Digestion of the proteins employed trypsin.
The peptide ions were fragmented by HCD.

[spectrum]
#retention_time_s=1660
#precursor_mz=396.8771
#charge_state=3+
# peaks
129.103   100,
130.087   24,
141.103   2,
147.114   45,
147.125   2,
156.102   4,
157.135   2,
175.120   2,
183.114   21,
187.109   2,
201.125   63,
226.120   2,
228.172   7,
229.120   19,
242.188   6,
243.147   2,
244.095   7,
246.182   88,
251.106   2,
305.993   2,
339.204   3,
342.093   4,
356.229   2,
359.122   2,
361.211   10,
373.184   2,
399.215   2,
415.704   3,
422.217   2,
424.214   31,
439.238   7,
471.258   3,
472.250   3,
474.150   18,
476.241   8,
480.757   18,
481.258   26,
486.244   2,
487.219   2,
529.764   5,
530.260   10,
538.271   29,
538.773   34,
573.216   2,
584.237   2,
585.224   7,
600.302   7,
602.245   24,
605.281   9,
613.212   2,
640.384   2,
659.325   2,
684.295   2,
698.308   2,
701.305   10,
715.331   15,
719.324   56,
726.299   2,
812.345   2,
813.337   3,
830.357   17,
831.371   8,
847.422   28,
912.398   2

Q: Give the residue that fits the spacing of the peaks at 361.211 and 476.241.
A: Delta = 115.030; match: aspartate (D) (residue mass 115.027).

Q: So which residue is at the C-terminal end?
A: It is lysine (K).

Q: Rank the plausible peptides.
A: LDIKNEDDVK
Reliability: 0.99

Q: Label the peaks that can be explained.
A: 129.103 y1-H2O; 130.087 y1-NH3; 147.114 y1; 201.125 a2; 228.172 y2-H2O; 229.120 b2; 242.188 IK internal; 243.147 KN internal; 244.095 NE internal; 246.182 y2; 356.229 IKN internal; 359.122 NED internal; 361.211 y3; 415.704 y7-NH3^2; 424.214 y7^2; 471.258 DIKN internal; 474.150 NEDD internal; 476.241 y4; 480.757 y8^2; 487.219 KNED internal; 538.271 y9^2; 538.773 y9^2 iso1; 605.281 y5; 719.324 y6; 847.422 y7